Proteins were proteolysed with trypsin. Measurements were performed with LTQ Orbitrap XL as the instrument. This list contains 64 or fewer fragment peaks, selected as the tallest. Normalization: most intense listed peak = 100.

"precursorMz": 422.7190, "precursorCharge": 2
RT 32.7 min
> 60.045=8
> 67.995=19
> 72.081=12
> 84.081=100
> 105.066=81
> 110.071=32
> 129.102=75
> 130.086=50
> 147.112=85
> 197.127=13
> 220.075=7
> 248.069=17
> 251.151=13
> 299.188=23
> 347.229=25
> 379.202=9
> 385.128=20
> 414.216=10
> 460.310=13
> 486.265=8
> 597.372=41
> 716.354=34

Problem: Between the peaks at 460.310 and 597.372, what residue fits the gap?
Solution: The gap equals 137.062 and corresponds to histidine (H), which has a residue mass of 137.059.

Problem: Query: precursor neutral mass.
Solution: That works out to 843.423 Da: (m/z − 1.00728) × 2.

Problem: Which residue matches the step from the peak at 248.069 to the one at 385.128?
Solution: The interval measures 137.059 and matches histidine (H), residue mass 137.059.

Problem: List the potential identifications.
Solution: SC(+57.02)HITVK
Assignment confidence: 99%

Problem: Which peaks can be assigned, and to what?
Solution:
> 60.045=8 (a1)
> 67.995=19 (unknown)
> 72.081=12 (immonium V)
> 84.081=100 (immonium K-NH3)
> 105.066=81 (unknown)
> 110.071=32 (immonium H)
> 129.102=75 (y1-H2O)
> 130.086=50 (y1-NH3)
> 147.112=85 (y1)
> 197.127=13 (unknown)
> 220.075=7 (a2)
> 248.069=17 (b2)
> 251.151=13 (int. HI)
> 299.188=23 (y5++)
> 347.229=25 (y3)
> 379.202=9 (y6++)
> 385.128=20 (b3)
> 414.216=10 (unknown)
> 460.310=13 (y4)
> 486.265=8 (unknown)
> 597.372=41 (y5)
> 716.354=34 (unknown)

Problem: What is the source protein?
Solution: Large ribosomal subunit protein uL22 (rplV, Q88QN0), residues 100 to 106.